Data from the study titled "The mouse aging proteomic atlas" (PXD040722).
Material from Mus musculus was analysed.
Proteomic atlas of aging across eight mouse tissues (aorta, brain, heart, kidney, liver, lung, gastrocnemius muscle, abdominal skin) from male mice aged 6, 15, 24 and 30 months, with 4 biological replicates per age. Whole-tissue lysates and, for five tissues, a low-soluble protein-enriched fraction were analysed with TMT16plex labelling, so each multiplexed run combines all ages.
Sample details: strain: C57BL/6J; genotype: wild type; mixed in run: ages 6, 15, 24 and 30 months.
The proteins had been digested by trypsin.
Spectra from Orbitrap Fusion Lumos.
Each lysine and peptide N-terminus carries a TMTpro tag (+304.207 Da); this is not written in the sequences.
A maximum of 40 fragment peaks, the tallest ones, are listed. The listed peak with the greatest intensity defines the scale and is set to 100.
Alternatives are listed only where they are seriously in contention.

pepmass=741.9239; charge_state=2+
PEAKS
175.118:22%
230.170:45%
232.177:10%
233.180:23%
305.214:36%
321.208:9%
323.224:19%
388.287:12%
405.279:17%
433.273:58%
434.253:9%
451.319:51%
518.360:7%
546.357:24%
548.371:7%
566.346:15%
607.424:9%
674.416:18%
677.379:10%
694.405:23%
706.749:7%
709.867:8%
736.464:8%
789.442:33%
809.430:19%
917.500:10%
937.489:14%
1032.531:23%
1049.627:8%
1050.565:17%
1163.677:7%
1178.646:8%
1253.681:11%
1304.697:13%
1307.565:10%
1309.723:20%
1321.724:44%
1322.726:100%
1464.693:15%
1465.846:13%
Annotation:
b1: 433.27
y1: 451.32
intact tag: 305.21
b4: 789.44
b2: 546.36
b6: 1032.53
y3: 694.41
y4: 809.43
b3: 674.42
y6: 1050.57
a1: 405.28
y2: 566.35
y5: 937.49
y3-17: 677.38
b5: 917.50
a2: 518.36
Candidate sequences:
- QLQDQDK [very strong]
PTMs: only the fixed ones | Chemical formula: C51[13C]14H109N13[15N]4O21 | Theoretical neutral mass: 1481.8335 Da | Error: -0.2 ppm | Intensity explained: 46% | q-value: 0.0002 | Source protein: Lymphocyte-specific protein 1 (Lsp1, P19973) | Protein positions: 48-54 | Protein's organism: Mus musculus | Measured neutral mass: 1481.833 Da | Order taken from the database: none